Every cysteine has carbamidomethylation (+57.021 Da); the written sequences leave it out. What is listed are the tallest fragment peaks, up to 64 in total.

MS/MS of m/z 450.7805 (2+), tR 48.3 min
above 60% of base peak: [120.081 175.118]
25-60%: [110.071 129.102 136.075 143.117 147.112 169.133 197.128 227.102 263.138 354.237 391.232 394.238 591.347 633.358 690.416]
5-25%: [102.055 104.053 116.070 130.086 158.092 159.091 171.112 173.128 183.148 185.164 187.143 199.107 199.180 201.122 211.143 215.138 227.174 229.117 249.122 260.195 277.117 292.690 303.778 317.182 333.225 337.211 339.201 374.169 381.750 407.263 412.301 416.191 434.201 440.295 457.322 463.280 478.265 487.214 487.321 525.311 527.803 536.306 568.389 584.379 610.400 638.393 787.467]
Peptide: LPVISPFK (prob. 0.99)
PTMs: none; Formula: C45H73N9O10; Calculated monoisotopic mass: 899.5480 Da; Intensity explained: 32%; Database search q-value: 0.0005; Protein: Uncharacterized protein LOC116305325 (LOC116305325, A0A6P8IVQ3); Protein positions: 205-212; Neutral mass: 899.546 Da; Termini: one end was not made by the enzyme; Order taken from the database: P6-F7
Peak annotations: 147.11 -> y1; 391.23 -> y3; 478.27 -> y4; 591.35 -> y5; 690.42 -> y6; 787.47 -> y7; 394.24 -> y7 2+; 211.14 -> b2; 129.10 -> y1-H2O; 130.09 -> y1-NH3; 183.15 -> a2; 120.08 -> immonium F

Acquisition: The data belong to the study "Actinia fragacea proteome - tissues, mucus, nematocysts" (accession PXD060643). Species sampled: Actinia fragacea. SDT lysis with sonication (tissues homogenised), FASP with trypsin digestion, C18 desalting; nano-LC-MS/MS on PepMap C18 column, Q Exactive HF, positive mode, data-dependent top-15 acquisition. Conditions of this sample: extract: SDT buffer protein extract, trypsin digest. Cleavage enzyme: trypsin. Run on Q Exactive HF, fragmented with HCD.